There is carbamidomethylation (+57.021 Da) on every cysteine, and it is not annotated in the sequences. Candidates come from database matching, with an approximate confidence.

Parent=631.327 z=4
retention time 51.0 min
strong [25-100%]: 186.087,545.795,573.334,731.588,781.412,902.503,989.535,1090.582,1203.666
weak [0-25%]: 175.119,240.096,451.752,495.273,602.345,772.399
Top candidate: NAASFK[GG]EVSDGVLTSSK[GG]GQLQK (weak)
Assigned peaks: {"b2": 186.087, "b3-NH3": 240.096, "y7(2+)": 451.752, "y8(2+)": 495.273, "y9(2+)": 545.795, "y5": 573.334, "y14-H2O(2+)": 772.399, "y14(2+)": 781.412, "y7": 902.503, "y8": 989.535, "y9": 1090.582, "y10": 1203.666}

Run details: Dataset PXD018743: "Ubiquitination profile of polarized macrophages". Derived from Mus musculus. The enzyme used for digestion was trypsin. Mass spectrometer Q Exactive, fragmentation HCD.